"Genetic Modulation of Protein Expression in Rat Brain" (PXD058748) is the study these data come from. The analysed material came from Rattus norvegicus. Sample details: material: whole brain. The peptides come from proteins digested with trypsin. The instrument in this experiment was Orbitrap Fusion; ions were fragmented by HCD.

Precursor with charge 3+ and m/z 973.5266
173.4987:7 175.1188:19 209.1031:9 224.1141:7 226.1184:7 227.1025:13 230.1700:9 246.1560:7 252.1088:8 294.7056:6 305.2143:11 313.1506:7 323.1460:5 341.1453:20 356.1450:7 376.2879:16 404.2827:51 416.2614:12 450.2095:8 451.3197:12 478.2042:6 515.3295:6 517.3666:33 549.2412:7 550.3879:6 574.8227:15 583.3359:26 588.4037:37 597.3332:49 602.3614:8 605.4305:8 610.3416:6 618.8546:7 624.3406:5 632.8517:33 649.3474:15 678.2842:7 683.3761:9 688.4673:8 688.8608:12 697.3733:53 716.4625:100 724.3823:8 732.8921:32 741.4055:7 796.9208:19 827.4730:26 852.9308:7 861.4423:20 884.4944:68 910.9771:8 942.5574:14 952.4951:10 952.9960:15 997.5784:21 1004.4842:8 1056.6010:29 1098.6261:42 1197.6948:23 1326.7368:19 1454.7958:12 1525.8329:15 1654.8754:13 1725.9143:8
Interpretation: (+304.21)-VIAQPENHAEAQEVTIGPQSVAVAR [99%]
Modified residues: a TMTpro tag on the N-terminus
Molecular formula: C120[13C]7H209N35[15N]2O41
Theoretical neutral mass: 2917.5582 Da
Precursor mass error: -0.1 ppm
Matched intensity: 86%
Bond coverage: 21 of 24
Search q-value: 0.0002
Source protein: Nectin cell adhesion molecule 2 (Nectin2, Q5FVC5)
Measured neutral mass: 2917.558 Da
Order taken from the database: P5-E6, P18-Q19, A22-V23
Marked peaks: 175.1188: y1 | 246.1560: y2 | 416.2614: y4 | 515.3295: y5 | 602.3614: y6 | 827.4730: y8 | 884.4944: y9 | 997.5784: y10 | 1098.6261: y11 | 1197.6948: y12 | 1326.7368: y13 | 1454.7958: y14 | 1525.8329: y15 | 1654.8754: y16 | 1725.9143: y17 | 404.2827: b1 | 517.3666: b2 | 588.4037: b3 | 716.4625: b4 | 942.5574: b6 | 1056.6010: b7 | 597.3332: b8^2 | 632.8517: b9^2 | 697.3733: b10^2 | 732.8921: b11^2 | 796.9208: b12^2 | 861.4423: b13^2 | 910.9771: b14^2 | 624.3406: b9-NH3^2 | 688.8608: b10-NH3^2 | 724.3823: b11-NH3^2 | 852.9308: b13-NH3^2 | 952.4951: b15-H2O^2 | 952.9960: b15-NH3^2 | 376.2879: a1 | 688.4673: a4 | 209.1031: int HA | 224.1141: int NH-CO | 226.1184: int QP | 227.1025: int PE | 252.1088: int NH | 313.1506: int PQS | 323.1460: int NHA | 341.1453: int PEN | 478.2042: int PENH | 549.2412: int PENHA | 678.2842: int PENHAE | 305.2143: tag ion